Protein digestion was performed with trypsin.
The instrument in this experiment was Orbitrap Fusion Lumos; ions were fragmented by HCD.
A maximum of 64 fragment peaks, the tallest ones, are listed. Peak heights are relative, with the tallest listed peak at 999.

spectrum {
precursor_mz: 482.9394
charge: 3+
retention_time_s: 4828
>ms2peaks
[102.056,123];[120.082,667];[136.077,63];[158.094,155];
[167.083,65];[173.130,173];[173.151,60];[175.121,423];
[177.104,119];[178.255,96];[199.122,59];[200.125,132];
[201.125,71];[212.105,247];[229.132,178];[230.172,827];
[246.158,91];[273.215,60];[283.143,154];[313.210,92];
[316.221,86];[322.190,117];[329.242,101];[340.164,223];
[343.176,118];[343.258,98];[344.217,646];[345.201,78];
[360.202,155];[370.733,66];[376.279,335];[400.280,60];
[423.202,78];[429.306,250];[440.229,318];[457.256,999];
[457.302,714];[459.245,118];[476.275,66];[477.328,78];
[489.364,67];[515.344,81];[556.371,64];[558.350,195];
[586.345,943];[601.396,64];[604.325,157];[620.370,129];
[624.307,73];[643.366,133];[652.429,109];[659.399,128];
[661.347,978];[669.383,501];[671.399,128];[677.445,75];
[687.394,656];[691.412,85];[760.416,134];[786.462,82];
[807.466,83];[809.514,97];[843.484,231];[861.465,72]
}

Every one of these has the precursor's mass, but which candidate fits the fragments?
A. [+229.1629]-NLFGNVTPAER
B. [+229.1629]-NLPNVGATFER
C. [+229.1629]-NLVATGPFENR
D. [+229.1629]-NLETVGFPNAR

D
Count of matched b and y ions: 3 for A, 3 for B, 5 for C and 15 for D.

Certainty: near certain
Peaks accounted for:
| m/z | ion |
|---|---|
| 175.121 | y(1) |
| 246.158 | y(2) |
| 360.202 | y(3) |
| 457.256 | y(4) |
| 229.132 | y(4)(2+) |
| 604.325 | y(5) |
| 661.347 | y(6) |
| 760.416 | y(7) |
| 861.465 | y(8) |
| 344.217 | b(1) |
| 457.302 | b(2) |
| 586.345 | b(3) |
| 687.394 | b(4) |
| 786.462 | b(5) |
| 843.484 | b(6) |
| 158.094 | y(1)-NH3 |
| 343.176 | y(3)-NH3 |
| 440.229 | y(4)-NH3 |
| 669.383 | b(4)-H2O |
| 316.221 | a(1) |
| 429.306 | a(2) |
| 558.350 | a(3) |
| 659.399 | a(4) |
| 173.130 | int. TV-CO |
| 201.125 | int. TV |
| 212.105 | int. PN |
| 283.143 | int. PNA |
| 102.056 | imm(E) |
| 120.082 | imm(F) |
| 230.172 | cleaved tag |